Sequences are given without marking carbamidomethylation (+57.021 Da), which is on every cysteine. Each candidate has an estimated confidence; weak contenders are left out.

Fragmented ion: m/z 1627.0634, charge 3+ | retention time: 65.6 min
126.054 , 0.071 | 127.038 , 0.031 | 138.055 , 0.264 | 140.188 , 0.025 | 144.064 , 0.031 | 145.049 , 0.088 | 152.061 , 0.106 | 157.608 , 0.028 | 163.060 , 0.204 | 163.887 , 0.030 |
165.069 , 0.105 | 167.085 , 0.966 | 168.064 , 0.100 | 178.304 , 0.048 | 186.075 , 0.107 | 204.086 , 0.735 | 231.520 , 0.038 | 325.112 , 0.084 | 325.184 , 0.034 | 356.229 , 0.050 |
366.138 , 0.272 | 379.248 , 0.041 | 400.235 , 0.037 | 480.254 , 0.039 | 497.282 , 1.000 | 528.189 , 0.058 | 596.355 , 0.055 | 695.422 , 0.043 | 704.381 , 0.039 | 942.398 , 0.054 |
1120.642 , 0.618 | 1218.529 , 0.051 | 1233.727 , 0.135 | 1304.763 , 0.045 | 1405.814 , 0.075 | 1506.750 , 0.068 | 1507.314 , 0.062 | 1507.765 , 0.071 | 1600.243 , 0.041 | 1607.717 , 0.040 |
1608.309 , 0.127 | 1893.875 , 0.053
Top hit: YPQDYQFYIQN[Glycan:HexNAc2Hex9]FTALPLNTVVPPQR selected as M+2
Conf.: fairly confident, 90%
Chemical formula: C212H322N36O94; Explained intensity: 65%; Protein: Translocon-associated protein subunit alpha (SSR1, P43307); Measured neutral mass: 4878.168 Da (M+2 peak); Residues whose order the peaks leave open: Y1-F7, Y8-I9, Q10-F12, P16-T19, P23-R25
Labelled peaks: 138.055 [HexNAc fragment oxonium], 144.064 [HexNAc fragment oxonium], 168.064 [HexNAc-2H2O oxonium], 186.075 [HexNAc-H2O oxonium], 204.086 [HexNAc oxonium], 325.184 [int. PLN], 366.138 [HexHexNAc oxonium], 400.235 [y3], 480.254 [y4-NH3], 497.282 [y4], 528.189 [Hex2HexNAc oxonium], 596.355 [y5], 695.422 [y6], 942.398 [b7], 1120.642 [y10], 1218.529 [b9], 1233.727 [y11], 1304.763 [y12], 1405.814 [y13], 1506.750 [Y0++], 1607.717 [b12], 1608.309 [Y1++]

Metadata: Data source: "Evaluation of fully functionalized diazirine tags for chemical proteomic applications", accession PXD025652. organism=Homo sapiens. Proteolytic enzyme: trypsin. The fragmentation method was HCD, and the measurements were made on Orbitrap Fusion Lumos.